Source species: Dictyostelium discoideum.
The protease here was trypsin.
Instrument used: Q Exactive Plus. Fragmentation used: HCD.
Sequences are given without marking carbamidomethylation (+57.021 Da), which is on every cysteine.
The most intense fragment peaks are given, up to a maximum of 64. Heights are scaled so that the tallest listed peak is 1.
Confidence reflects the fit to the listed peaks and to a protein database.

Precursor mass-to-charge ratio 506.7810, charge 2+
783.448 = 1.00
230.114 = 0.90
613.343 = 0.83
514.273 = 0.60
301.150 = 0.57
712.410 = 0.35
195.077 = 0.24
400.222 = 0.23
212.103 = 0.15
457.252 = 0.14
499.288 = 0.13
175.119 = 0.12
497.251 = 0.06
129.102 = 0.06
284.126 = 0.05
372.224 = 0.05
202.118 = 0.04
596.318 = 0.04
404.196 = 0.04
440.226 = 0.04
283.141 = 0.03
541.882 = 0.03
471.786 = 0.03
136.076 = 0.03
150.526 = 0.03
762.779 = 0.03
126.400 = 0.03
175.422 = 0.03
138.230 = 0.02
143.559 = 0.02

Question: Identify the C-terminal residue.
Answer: R (arginine).

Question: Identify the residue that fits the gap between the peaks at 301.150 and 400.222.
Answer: Subtraction gives 99.072, which matches the residue mass of valine (V) (99.068).

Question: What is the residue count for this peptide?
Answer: Peptide length = 10 residues.

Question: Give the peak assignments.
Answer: {"175.119": "y1 +R", "457.252": "y4 +PNA", "514.273": "y5 +G", "613.343": "y6 +V", "712.410": "y7 +V", "783.448": "y8 +A", "230.114": "b2 +TQ", "301.150": "b3 +A", "400.222": "b4 +V", "499.288": "b5 +V", "440.226": "y4-NH3", "497.251": "y5-NH3", "596.318": "y6-NH3", "212.103": "b2-H2O", "283.141": "b3-H2O", "284.126": "b3-NH3", "202.118": "a2", "372.224": "a4"}

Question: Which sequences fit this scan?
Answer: TQAVVGPNAR
Confidence in the match: near certain

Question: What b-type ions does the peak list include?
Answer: b2, b3, b4 and b5.

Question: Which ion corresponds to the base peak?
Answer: You are looking at y8 at m/z 783.448, which corresponds to the last 8 residues (AVVGPNAR), charge 1+.

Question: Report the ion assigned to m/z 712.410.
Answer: Ion y7 is the peak at m/z 712.410: the last 7 residues (VVGPNAR), charge 1+.

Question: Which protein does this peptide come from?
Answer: Small ribosomal subunit protein uS3 (rps3, P90526), residues 58 to 67.